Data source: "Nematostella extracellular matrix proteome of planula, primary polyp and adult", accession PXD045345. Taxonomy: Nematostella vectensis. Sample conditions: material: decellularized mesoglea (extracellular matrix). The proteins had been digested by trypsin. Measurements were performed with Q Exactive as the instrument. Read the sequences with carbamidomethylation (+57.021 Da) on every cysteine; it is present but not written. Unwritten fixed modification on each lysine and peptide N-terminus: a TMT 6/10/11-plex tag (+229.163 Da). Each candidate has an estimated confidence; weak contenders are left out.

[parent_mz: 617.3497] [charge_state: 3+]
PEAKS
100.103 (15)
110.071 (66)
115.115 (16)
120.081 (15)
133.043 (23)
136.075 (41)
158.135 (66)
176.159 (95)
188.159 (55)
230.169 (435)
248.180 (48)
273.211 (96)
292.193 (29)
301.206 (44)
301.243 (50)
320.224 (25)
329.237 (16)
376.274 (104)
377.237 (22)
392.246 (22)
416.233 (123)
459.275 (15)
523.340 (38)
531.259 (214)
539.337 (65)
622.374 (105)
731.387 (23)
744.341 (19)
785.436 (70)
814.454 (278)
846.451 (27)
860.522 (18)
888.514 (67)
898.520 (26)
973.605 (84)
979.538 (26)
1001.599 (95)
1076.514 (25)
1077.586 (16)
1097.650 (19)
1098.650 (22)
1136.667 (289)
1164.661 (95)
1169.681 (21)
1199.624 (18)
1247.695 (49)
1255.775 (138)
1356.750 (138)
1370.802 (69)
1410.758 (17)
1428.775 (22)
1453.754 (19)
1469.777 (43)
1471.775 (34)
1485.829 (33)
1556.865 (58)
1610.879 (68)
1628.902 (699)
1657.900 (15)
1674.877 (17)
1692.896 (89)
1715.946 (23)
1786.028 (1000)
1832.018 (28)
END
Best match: ADDKLYM[Oxidation]YK (confidence 99%)
Modified residues: oxidation on M7 | Molecular formula: C76[13C]12H139N14[15N]3O23S | Calculated mass: 1849.0264 Da | Share of listed intensity explained: 40% | Bond coverage: 8 of 8 | Protein: Calreticulin (NEMVEDRAFT_v1g61368, A7RK57) | Residues: 272-280
Peak identities:
| m/z | ion |
|---|---|
| 136.075 | Y immonium |
| 230.169 | intact tag |
| 273.211 | a1 |
| 301.206 | b1 |
| 376.274 | y1 |
| 416.233 | b2 |
| 531.259 | b3 |
| 539.337 | y2 |
| 622.374 | y3-CH4SO |
| 785.436 | y4-CH4SO |
| 860.522 | a4 |
| 888.514 | b4 |
| 898.520 | y5-CH4SO |
| 973.605 | a5 |
| 1001.599 | b5 |
| 1136.667 | a6 |
| 1164.661 | b6 |
| 1247.695 | b7-CH4SO |
| 1255.775 | y6-CH4SO |
| 1370.802 | y7-CH4SO |
| 1410.758 | b8-CH4SO |
| 1485.829 | y8-CH4SO |